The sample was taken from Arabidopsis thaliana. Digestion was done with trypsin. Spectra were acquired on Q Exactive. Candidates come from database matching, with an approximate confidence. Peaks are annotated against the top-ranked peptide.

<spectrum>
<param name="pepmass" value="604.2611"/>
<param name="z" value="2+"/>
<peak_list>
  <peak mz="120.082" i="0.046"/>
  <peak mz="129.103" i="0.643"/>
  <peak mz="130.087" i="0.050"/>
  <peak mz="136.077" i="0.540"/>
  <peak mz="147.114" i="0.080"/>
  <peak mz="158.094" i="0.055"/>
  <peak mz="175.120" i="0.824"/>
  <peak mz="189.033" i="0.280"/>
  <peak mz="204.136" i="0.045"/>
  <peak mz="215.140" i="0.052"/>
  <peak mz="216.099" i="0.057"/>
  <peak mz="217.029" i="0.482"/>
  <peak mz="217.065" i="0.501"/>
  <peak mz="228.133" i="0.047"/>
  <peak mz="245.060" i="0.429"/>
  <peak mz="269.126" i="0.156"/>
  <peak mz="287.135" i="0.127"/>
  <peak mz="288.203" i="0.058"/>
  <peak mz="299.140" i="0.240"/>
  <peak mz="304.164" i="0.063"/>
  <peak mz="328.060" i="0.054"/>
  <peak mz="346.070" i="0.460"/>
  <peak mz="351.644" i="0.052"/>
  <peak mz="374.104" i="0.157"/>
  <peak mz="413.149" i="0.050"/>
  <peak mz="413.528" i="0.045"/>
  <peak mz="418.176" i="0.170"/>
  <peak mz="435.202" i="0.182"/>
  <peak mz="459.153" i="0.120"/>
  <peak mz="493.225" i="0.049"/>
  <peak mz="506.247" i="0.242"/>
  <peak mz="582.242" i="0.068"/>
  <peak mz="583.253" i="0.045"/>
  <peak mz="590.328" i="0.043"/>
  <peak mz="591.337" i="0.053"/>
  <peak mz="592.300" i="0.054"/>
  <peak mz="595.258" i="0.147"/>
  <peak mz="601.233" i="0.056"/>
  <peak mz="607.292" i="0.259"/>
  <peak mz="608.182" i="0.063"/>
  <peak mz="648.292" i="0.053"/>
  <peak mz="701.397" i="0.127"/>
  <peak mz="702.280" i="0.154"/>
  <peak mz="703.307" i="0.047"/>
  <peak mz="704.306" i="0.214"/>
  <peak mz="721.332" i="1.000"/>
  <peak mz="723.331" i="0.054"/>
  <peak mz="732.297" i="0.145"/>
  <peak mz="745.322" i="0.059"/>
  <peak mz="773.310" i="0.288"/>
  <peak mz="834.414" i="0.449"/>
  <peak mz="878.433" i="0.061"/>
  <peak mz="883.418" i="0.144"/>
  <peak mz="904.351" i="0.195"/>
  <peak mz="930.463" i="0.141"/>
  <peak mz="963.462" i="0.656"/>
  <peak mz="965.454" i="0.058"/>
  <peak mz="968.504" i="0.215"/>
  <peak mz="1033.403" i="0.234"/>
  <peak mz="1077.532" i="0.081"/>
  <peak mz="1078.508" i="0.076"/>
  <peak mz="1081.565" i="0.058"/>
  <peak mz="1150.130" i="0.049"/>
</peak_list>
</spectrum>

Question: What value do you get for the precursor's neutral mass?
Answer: 1206.508 Da, i.e. (m/z − 1.00728) × 2.

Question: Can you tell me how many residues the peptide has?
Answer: 10 residues.

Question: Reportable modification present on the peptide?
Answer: Yes: oxidation on M1 and dehydration on D2.

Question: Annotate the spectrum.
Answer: 158.094 [y1-NH3], 175.120 [y1], 216.099 [int NT], 217.065 [a2], 245.060 [b2], 287.135 [y2-NH3], 304.164 [y2], 374.104 [b3], 418.176 [y3-NH3], 435.202 [y3], 506.247 [y4], 595.258 [precursor-H2O 2+], 601.233 [b5], 607.292 [y5], 702.280 [b6], 704.306 [y6-NH3], 721.332 [y6], 745.322 [a7], 773.310 [b7], 834.414 [y7], 904.351 [b8], 963.462 [y8], 1033.403 [b9]

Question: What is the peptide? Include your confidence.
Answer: M(+15.99)D(-18.01)EINTAMER
Probability correct: 90%

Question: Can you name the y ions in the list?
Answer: y1, y2, y3, y4, y5, y6, y7 and y8.

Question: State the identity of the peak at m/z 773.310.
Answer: m/z 773.310 is due to b7, that is, the first 7 residues (MDEINTA), charge 1+.